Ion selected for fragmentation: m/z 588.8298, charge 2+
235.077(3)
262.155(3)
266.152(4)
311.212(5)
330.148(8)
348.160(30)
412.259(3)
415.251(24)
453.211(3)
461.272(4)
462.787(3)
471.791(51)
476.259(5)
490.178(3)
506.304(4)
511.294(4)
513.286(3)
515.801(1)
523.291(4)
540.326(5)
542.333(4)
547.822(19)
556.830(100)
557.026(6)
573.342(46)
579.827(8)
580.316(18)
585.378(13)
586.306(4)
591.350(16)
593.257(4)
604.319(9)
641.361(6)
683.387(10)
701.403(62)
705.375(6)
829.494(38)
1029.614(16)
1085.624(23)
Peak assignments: 235.077 [b(2)]; 262.155 [y(2)]; 330.148 [b(3)-H2O]; 348.160 [b(3)]; 412.259 [b(4)-CH4SO]; 415.251 [y(7) 2+]; 462.787 [y(8)-H2O 2+]; 471.791 [y(8) 2+]; 476.259 [b(4)]; 506.304 [y(9)-H2O 2+]; 540.326 [b(5)-CH4SO]; 556.830 [p-CH4SO 2+]; 573.342 [y(5)]; 579.827 [p-H2O 2+]; 580.316 [p-NH3 2+]; 586.306 [b(5)-H2O]; 604.319 [b(5)]; 641.361 [b(6)-CH4SO]; 683.387 [y(6)-H2O]; 701.403 [y(6)]; 705.375 [b(6)]; 829.494 [y(7)]; 1029.614 [y(9)]
Suggested sequence: M(+15.99)SLKQTPLSR
Match probability: 0.99
Next best: -
Modified residues: oxidation on M1
Formula: C49H89N15O16S
Theoretical neutral mass: 1175.6332 Da
Precursor error: +10.0 ppm
Cleavages seen: 7 of 9
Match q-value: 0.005
Species: Camelus dromedarius
Observed mass: 1175.645 Da
Stretches of unproven order: P7-L8, S9-R10

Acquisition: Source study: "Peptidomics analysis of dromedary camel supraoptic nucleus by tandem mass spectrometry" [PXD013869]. The sample is from Camelus dromedarius. Sample conditions: run type: fraction series; material: supraoptic nucleus; setting: summer; extract: aqueous 2,5-dihydroxybenzoic acid extract, C18 HPLC fraction. The workflow contained no protease digestion step. Spectrometer: impact HD.